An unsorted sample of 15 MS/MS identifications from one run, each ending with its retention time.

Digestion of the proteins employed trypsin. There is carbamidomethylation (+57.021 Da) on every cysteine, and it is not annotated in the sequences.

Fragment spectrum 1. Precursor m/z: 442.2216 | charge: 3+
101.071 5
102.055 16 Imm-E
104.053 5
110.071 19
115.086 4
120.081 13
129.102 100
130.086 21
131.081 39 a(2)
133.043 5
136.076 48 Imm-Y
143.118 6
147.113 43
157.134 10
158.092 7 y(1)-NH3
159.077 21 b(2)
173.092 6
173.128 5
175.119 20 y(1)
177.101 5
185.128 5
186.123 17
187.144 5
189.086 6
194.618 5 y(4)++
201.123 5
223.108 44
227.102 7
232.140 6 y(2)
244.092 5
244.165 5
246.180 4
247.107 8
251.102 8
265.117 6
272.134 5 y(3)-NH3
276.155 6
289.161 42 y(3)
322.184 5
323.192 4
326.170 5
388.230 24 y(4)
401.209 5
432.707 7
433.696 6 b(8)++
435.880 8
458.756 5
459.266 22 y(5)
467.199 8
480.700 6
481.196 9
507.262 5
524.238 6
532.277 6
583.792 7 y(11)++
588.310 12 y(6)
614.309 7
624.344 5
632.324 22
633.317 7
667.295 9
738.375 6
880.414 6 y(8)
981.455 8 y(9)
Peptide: SAGKTYEEAVGGR (near certain)
tR = 22.2 min

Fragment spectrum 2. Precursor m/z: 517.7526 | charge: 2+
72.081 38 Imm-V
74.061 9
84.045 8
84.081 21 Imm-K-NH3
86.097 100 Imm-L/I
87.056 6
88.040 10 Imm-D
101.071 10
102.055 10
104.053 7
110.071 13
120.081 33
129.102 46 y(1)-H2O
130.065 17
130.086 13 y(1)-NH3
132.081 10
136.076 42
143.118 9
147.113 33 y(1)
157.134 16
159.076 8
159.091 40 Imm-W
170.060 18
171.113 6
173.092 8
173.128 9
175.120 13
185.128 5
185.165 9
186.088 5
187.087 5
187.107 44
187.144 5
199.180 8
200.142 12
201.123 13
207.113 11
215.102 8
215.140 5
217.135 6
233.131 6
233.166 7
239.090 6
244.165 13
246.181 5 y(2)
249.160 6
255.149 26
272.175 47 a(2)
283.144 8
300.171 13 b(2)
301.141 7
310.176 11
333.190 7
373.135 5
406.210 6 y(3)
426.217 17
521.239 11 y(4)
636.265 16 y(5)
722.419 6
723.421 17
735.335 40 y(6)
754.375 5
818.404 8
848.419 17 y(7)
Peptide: WLVDDCVK (near certain)
tR = 69.8 min

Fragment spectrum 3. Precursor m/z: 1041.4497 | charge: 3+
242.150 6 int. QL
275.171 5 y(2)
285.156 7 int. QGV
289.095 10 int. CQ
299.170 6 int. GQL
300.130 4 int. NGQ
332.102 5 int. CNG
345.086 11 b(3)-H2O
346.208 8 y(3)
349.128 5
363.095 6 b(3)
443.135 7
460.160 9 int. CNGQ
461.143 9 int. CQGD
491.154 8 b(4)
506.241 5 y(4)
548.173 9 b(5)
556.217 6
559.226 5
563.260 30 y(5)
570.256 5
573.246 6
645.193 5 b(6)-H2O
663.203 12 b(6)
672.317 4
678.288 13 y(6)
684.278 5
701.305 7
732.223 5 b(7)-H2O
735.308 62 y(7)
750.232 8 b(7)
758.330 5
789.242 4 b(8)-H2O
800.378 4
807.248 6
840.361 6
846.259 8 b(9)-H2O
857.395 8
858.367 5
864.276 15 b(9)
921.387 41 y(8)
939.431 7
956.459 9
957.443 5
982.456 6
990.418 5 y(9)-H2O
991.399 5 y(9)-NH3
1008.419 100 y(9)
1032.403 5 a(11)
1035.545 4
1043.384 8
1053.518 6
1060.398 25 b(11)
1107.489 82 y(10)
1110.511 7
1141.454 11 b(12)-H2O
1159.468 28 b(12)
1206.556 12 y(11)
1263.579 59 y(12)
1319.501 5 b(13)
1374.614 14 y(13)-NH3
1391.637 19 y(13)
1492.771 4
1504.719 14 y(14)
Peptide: DSCQGDSGGPVVCNGQLQGVVSWGDGCAQK (near certain)
tR = 100.1 min

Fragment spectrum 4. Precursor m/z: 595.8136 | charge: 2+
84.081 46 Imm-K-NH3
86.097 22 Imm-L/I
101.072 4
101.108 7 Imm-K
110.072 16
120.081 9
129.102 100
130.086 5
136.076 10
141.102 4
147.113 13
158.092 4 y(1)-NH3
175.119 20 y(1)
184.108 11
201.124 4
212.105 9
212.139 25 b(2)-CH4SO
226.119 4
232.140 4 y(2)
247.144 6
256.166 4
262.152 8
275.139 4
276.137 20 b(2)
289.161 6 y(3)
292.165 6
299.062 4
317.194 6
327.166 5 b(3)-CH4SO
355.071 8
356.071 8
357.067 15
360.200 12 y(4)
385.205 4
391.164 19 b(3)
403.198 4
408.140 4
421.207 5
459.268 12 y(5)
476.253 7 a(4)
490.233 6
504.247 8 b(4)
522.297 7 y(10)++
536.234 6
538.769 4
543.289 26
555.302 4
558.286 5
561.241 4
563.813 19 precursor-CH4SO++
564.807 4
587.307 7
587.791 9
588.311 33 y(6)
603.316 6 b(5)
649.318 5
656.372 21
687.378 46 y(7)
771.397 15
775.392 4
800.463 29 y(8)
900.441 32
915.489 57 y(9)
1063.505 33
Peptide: M[Oxidation]KDIVEVAGGR (near certain)
tR = 31.8 min

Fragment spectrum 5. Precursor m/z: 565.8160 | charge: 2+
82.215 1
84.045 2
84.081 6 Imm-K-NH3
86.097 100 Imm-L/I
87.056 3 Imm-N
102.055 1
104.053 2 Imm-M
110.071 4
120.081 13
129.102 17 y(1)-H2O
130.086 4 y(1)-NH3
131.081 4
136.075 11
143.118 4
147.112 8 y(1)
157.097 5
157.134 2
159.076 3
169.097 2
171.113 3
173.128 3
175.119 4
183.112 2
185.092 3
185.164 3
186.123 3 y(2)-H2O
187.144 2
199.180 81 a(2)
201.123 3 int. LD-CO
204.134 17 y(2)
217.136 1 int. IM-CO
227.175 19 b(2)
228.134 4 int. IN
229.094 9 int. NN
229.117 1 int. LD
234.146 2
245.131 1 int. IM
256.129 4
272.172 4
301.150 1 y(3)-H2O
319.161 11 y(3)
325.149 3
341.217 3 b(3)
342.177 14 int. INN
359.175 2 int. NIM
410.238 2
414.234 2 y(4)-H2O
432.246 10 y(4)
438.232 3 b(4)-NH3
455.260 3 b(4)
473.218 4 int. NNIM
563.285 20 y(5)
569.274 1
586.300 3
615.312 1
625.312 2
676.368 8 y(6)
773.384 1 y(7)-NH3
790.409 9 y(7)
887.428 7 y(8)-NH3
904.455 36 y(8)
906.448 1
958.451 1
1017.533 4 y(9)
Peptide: LINNIMLDGK (near certain)
tR = 73.9 min

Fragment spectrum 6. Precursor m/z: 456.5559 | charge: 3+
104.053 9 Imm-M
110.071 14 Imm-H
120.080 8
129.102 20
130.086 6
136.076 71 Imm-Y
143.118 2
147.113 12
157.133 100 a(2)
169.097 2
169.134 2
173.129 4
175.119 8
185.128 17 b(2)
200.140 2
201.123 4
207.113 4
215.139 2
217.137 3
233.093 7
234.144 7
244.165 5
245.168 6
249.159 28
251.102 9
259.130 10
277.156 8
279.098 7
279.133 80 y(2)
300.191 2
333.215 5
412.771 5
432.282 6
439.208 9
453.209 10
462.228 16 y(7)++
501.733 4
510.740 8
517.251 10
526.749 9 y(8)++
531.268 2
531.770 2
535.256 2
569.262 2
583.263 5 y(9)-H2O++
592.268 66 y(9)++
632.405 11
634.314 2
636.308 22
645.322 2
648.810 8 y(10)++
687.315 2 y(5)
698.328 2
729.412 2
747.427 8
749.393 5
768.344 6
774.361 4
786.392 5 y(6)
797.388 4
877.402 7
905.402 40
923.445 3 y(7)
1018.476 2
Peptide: AIMEHVRDHPY (near certain)
tR = 34.3 min

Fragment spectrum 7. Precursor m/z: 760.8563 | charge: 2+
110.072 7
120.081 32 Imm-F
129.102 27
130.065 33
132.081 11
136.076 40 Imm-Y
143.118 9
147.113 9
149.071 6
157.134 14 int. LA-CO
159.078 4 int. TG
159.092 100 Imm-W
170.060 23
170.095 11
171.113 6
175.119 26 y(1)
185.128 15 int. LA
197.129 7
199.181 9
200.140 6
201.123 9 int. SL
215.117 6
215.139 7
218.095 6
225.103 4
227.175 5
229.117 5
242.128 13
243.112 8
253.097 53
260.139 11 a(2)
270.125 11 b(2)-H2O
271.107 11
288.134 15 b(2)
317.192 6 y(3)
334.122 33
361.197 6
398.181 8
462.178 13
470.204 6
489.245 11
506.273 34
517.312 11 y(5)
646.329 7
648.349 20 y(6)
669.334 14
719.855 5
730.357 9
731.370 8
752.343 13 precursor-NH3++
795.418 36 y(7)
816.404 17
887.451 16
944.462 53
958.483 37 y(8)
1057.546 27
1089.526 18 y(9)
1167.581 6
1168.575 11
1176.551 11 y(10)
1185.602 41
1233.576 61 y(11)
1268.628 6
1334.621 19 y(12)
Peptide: WTGSMYFMSLAAR (near certain)
Apparently also in the isolation window: WM[Oxidation]QLGAFYPFSR, 2+, precursor 759.86. Ions: b(2) 334.12, b(3) 462.18, y(4) 506.27, y(5) 669.33, y(6) 816.40, y(8) 944.46, y(9) 1057.55, y(10) 1185.60
tR = 106.4 min

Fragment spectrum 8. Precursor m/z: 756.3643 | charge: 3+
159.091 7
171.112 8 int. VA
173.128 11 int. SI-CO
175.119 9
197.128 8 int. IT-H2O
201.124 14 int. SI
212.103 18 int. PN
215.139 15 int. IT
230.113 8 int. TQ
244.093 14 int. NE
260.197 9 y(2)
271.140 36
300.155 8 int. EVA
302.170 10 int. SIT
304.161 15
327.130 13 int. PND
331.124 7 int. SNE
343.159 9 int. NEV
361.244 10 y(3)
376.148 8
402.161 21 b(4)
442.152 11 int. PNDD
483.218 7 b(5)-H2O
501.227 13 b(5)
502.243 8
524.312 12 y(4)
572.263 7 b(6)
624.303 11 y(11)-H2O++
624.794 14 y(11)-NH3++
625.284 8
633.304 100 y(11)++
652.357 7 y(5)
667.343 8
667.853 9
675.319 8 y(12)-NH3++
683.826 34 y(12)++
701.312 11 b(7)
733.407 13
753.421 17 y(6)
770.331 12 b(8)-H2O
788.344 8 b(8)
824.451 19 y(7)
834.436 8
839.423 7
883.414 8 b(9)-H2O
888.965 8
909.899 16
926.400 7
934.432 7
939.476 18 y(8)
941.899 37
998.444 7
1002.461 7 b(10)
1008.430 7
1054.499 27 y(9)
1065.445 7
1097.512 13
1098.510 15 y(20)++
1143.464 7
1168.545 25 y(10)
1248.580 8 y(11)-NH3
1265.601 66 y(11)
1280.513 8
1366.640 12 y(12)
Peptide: ASNEVAESITPNDDATQYTIK (near certain)
tR = 76.0 min

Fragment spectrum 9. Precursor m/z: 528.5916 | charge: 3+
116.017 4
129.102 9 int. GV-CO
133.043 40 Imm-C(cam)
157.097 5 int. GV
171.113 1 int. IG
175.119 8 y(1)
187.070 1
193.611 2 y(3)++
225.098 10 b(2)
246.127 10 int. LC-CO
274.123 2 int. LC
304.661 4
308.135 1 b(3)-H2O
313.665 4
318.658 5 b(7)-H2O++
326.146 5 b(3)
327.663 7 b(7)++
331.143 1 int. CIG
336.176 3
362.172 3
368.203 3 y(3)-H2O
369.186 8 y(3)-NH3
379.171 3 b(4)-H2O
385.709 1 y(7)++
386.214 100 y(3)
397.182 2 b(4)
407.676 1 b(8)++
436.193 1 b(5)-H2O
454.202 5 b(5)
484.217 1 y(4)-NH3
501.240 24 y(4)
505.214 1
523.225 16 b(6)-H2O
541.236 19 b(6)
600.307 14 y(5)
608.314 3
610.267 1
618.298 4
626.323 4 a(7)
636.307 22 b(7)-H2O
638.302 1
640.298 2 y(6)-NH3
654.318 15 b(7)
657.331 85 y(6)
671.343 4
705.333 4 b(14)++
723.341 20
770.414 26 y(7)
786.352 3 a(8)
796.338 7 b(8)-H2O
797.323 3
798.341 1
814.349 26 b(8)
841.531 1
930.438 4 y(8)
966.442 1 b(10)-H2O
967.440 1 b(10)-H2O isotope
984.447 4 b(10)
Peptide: SHTAGSLCIGVDPNR (near certain)
tR = 46.1 min

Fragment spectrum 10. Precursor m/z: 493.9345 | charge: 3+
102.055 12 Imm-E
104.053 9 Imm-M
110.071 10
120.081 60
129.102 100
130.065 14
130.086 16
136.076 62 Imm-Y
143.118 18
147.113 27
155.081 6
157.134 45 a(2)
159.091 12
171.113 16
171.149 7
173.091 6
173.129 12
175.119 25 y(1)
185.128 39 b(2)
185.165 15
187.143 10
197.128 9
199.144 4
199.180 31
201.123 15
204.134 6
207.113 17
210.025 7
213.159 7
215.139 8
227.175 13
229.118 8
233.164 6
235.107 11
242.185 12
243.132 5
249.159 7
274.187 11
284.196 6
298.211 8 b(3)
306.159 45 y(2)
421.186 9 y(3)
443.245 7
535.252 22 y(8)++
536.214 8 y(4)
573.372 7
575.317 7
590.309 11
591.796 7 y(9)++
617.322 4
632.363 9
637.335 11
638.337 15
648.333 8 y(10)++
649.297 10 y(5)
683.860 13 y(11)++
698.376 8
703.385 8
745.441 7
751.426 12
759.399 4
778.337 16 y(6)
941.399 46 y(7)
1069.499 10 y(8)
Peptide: IALLKYEIDDMR (near certain)
tR = 84.8 min

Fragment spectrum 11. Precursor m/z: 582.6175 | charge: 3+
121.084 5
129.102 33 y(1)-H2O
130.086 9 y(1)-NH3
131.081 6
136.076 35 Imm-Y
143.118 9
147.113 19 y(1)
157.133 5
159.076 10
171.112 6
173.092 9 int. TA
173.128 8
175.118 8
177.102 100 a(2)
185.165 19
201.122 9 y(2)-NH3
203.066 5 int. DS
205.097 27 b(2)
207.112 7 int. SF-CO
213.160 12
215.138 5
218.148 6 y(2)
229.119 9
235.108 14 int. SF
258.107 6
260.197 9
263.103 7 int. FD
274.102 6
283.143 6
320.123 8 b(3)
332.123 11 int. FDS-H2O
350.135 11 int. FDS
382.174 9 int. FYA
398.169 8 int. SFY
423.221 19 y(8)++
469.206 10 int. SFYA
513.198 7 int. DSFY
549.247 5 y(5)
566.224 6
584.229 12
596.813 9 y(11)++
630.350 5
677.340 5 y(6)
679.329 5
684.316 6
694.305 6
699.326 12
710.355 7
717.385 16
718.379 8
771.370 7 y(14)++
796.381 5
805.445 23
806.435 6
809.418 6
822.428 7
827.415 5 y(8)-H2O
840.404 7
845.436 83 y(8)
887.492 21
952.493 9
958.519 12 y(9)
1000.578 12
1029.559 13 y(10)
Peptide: GFDSFYAIPAKDDTAK (near certain)
tR = 75.8 min

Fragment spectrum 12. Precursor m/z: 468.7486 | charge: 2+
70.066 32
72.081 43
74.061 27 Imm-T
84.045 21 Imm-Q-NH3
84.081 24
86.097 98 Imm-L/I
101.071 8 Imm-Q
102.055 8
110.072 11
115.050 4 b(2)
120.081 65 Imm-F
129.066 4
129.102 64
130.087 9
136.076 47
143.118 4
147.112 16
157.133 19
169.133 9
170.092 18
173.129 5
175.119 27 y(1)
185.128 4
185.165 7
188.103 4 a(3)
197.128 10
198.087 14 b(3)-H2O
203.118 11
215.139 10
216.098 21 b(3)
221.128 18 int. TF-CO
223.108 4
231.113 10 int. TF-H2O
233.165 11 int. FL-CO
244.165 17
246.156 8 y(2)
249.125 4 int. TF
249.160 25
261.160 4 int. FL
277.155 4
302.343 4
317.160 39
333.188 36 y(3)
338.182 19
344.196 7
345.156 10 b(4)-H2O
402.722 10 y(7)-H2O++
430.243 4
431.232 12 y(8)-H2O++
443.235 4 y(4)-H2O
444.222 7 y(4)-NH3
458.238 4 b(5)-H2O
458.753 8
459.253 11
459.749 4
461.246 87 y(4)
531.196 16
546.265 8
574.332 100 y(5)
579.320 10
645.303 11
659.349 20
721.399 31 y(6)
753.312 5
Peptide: GGTFLQSAR (near certain)
tR = 38.3 min

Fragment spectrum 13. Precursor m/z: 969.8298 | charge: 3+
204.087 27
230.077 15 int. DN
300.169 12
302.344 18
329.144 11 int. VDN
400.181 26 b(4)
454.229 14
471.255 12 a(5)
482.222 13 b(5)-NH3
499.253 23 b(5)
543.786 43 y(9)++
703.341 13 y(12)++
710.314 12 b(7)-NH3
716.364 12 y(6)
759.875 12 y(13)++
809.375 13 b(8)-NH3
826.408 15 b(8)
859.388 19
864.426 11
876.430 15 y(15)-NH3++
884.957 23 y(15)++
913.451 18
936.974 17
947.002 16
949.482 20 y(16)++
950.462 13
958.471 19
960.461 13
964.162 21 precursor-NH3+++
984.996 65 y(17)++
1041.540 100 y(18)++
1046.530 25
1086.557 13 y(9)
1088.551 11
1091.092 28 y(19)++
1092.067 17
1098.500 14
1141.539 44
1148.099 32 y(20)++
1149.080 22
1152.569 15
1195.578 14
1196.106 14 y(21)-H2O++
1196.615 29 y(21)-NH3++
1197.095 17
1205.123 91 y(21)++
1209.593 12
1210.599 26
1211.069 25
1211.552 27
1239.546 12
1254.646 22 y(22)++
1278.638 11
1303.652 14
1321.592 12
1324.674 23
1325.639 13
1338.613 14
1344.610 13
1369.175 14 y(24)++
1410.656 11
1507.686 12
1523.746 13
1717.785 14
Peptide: AVDNVNNVIAEHIIGFDVRDQQGIDR (near certain)
tR = 102.0 min

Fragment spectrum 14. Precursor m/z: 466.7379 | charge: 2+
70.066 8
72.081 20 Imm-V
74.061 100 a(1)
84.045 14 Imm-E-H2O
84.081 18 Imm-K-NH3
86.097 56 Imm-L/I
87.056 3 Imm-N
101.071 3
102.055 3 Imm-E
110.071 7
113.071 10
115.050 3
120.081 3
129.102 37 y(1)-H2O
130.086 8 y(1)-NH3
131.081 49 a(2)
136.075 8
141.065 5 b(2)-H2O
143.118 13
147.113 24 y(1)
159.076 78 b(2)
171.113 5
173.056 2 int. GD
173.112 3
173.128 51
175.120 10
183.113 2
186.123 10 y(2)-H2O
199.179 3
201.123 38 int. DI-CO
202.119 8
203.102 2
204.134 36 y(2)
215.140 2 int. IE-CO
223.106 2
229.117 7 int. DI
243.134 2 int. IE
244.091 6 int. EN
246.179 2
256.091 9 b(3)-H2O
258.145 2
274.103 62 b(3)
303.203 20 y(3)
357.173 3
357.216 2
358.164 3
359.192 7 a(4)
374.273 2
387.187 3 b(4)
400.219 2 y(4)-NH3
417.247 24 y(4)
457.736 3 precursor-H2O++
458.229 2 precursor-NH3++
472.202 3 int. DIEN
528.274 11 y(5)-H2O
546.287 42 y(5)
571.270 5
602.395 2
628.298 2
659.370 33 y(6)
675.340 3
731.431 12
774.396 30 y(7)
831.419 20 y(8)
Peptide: TGDIENVGK (near certain)
tR = 23.6 min

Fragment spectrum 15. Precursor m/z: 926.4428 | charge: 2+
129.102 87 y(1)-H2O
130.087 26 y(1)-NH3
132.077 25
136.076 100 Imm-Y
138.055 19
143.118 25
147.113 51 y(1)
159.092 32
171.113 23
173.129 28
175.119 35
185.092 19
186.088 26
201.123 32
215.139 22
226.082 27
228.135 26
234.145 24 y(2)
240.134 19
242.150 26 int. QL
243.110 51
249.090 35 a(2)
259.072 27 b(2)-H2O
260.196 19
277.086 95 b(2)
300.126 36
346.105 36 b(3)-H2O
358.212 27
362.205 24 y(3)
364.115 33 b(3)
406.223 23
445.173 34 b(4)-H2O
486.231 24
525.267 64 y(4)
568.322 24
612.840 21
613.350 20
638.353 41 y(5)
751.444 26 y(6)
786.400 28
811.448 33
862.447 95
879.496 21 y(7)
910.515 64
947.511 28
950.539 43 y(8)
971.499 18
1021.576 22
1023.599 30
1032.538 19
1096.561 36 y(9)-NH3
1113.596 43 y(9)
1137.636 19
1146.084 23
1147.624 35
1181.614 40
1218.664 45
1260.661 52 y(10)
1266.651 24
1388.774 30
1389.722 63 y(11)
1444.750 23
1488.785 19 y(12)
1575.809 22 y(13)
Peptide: M[Oxidation]ESVEFYAQLLYQSK (near certain)
tR = 106.9 min